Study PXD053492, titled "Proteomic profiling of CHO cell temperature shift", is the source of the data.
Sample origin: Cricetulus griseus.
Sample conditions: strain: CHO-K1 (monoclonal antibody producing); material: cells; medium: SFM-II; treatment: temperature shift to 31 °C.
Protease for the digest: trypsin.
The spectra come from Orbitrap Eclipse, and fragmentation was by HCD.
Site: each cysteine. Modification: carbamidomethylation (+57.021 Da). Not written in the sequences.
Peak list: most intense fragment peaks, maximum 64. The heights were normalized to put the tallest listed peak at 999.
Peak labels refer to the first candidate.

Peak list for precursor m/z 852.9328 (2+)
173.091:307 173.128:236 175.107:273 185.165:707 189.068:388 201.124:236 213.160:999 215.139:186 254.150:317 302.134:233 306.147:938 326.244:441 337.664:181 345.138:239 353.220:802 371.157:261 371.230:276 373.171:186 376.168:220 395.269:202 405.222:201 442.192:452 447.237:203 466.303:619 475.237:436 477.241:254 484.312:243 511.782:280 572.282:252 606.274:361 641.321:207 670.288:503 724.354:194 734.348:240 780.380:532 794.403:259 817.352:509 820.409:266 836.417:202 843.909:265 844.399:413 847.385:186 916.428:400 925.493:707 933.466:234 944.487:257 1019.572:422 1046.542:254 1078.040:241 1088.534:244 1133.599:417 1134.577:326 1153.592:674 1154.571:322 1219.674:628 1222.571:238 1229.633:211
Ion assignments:
y(2) 175.107
a(2) 185.165
b(2) 213.160
y(3) 306.147
b(3) 326.244
int SADA 345.138
int PSAD 371.157
int PMF 376.168
b(4)-H2O 395.269
y(4) 405.222
int PSADA 442.192
b(5)-H2O 466.303
int PMFV 475.237
b(5) 484.312
int PMFVM 606.274
y(7) 780.380
b(10) 925.493
b(12) 1153.592
Match: VIISAPSADAPMFVMGV (prob. 50%); alternatively VILSAPSADAPMFVMGV (prob. 50%)
These differ only by I and L, which have the same mass.
Neutral mass: 1703.851 Da